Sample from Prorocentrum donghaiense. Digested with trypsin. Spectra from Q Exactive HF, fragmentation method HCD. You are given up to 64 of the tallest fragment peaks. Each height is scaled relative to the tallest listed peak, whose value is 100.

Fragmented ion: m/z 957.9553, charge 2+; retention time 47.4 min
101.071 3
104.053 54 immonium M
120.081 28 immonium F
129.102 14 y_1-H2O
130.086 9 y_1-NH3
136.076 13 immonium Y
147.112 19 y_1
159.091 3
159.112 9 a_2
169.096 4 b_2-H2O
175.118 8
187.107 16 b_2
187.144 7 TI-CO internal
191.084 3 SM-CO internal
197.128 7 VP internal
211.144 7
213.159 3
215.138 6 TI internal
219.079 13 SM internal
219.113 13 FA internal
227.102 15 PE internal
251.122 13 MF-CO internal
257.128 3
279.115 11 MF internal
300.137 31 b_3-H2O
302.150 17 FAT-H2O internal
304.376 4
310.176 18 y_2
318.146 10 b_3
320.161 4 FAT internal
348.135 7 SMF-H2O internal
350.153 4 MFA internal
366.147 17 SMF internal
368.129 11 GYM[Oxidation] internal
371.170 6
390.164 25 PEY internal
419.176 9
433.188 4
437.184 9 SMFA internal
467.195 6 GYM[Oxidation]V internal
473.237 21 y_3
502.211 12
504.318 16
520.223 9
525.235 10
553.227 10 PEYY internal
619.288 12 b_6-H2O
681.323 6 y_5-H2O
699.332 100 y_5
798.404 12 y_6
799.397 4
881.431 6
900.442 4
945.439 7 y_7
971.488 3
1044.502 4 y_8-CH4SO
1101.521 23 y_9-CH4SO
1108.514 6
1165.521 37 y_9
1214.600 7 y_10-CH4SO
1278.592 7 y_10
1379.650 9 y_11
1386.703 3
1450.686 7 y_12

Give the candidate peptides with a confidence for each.
VSMFATIGYM[Oxidation]VPEYYK (confidence 0.99)